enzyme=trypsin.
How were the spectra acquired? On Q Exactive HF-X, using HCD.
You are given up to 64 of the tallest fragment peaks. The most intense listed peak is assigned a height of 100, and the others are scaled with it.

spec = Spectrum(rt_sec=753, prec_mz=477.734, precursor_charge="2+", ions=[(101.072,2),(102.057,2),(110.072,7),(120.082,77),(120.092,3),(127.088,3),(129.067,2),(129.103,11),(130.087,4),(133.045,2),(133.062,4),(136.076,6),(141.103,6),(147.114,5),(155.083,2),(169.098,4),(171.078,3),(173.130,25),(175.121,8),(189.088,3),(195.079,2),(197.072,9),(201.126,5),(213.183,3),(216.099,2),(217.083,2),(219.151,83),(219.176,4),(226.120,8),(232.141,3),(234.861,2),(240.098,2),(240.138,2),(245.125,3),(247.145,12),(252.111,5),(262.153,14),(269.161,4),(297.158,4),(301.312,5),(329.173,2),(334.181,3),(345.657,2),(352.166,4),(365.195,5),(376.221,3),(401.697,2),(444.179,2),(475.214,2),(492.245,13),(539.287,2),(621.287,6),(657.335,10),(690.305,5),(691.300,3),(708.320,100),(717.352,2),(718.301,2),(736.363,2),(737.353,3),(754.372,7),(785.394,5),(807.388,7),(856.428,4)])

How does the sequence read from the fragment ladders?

Precursor neutral mass is 953.453 Da (m/z 477.734, charge state 2+).

y ions, from the C-terminus, starting at water plus a proton (19.018):
y1 175.121: +156.103 = R
y2 262.153: +87.032 = S
y4 492.245: +230.092 = tentatively E + T, or M + V, order unknown
y5 621.287: +129.042 = E
y6 708.320: +87.033 = S
y7 807.388: +99.068 = V
MH+ exceeds the last y ion by 147.07, corresponding to F

b series, read from the N-terminus, starting from a proton (1.007):
b2 247.145: +246.138 = tentatively F + V, order unknown
b3 334.181: +87.036 = S

The steps fix FVSE<230.092>SR, where a mass stands for residues that they leave open.

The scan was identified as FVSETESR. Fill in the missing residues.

230.092: TE, 230.090 by calculation
The peptide's calculated mass is 953.445 Da.

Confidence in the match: high, 99%
Matched peaks:
  102.057 immonium E
  120.082 immonium F
  175.121 y1
  189.088 internal SE-28
  217.083 internal SE
  219.151 a2
  245.125 y2-17
  247.145 b2
  262.153 y2
  334.181 b3
  345.657 y6-18^2
  475.214 y4-17
  492.245 y4
  621.287 y5
  690.305 y6-18
  691.300 y6-17
  708.320 y6
  807.388 y7